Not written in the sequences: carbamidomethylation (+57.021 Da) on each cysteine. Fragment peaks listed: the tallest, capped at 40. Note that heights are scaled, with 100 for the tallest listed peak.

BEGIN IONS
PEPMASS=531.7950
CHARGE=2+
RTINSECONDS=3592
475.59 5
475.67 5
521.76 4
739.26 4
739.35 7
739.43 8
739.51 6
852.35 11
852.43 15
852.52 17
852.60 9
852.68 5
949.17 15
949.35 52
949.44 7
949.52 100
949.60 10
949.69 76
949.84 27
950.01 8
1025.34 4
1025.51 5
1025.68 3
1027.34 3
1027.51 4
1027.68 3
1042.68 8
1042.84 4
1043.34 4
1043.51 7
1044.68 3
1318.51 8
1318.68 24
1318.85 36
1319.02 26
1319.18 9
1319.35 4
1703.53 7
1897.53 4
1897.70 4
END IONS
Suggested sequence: IPLDINYSK
Est. probability: 0.90
PTMs: none; Theoretical neutral mass: 1061.5757 Da; Explained intensity: 23%; Cleavages seen: 3 of 8; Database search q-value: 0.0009; From protein: tRNA uridine 5-carboxymethylaminomethyl modification enzyme MnmG (mnmG1, Q6MRU5); Residues: 569-577; Neutral mass: 1061.575 Da
Explained peaks: y(6) (739.43) | y(7) (852.52) | y(8) (949.52) | y(8)++ (475.59)

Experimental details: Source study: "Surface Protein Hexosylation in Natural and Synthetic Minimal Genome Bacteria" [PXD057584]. Organisms in this study: Mycoplasmoides genitalium G37 and Mycoplasma mycoides subsp. capri str. GM12. The study tests whether the surface protein hexosylation system, which uses hexoses cleaved from exogenous oligosaccharides, is conserved in minimal-genome mycoplasmas, including the synthetic minimal bacterium JCVI-Syn3A. Membrane-enriched proteins were digested and analysed by LC-MS/MS to find hexosylated peptides and sites. Sample conditions: strain: JCVI-Syn3A; material: membrane-enriched cell fraction; genotype: synthetic minimal genome; medium: SP4 medium with 3 mg/mL maltose; time: stationary phase; extract: trypsin/Lys-C digest, C18 cleanup. Digestion: trypsin. The measurements were made on LTQ Orbitrap Velos Pro. Fragment masses are of low resolution, good to about 0.5 m/z.